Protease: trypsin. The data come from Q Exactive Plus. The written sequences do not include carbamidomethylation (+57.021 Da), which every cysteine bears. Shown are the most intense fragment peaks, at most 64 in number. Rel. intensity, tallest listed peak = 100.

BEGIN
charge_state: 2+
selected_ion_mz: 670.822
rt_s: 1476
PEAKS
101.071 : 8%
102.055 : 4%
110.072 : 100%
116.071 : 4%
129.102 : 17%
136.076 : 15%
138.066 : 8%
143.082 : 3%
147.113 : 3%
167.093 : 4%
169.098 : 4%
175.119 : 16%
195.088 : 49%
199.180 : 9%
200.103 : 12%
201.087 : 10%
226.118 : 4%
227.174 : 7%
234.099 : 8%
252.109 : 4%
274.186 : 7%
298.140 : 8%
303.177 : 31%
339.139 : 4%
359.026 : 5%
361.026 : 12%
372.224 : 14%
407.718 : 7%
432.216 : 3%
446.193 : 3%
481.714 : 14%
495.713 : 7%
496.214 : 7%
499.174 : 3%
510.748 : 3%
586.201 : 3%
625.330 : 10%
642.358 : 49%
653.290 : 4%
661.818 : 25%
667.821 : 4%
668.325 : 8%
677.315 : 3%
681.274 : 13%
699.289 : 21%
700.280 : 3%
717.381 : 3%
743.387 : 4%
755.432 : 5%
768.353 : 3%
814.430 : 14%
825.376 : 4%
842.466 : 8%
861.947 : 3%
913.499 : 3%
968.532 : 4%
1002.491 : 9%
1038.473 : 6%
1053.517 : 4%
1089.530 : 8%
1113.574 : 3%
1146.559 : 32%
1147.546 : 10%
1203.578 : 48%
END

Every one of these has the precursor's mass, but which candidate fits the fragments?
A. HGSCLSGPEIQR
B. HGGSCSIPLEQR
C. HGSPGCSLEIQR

Option B, HGGSCSIPLEQR. Tally of matched b and y ions: 8 for A, 17 for B and 6 for C.

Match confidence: 99%
Explained peaks: imm. Q = 101.07, imm. E = 102.06, imm. H = 110.07, a2 = 167.09, y1 = 175.12, b2 = 195.09, b3-H2O = 234.10, b3 = 252.11, y2 = 303.18, b4 = 339.14, y3 = 432.22, b5 = 499.17, b6 = 586.20, y5-NH3 = 625.33, y5 = 642.36, precursor-H2O(2+) = 661.82, b7-H2O = 681.27, b7 = 699.29, y6 = 755.43, y7 = 842.47, y8 = 1002.49, b10 = 1038.47, y9 = 1089.53, y10 = 1146.56, y11 = 1203.58